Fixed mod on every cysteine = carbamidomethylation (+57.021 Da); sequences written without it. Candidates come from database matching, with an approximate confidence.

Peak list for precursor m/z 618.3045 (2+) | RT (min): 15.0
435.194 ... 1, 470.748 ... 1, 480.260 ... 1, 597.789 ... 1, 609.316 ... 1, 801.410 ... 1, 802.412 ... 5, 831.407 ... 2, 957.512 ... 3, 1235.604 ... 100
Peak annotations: b3 435.194; y8-17^2 470.748; y7 801.410; b7 831.407; y8 957.512; prec 1235.604
Suggested sequence: YDRPVAETER (90%)
Formula: C52H82N16O19 | Theoretical neutral mass: 1234.5942 Da | Precursor mass error: +0.2 ppm | Share of listed intensity explained: 92% | Protein: Methyl-accepting chemotaxis protein (CCNA_02935, A0A0H3CDH1) | Position in protein: 368-377 | Measured neutral mass: 1234.594 Da | Stretches of unproven order: Y1-D2, P4-E7, T8-R10

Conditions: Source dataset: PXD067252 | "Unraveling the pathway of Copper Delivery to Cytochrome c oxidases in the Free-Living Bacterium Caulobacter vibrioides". organism=Caulobacter vibrioides NA1000. Sample details: strain: NA1000; material: whole cells. The digesting enzyme was trypsin. Data were collected on timsTOF Pro.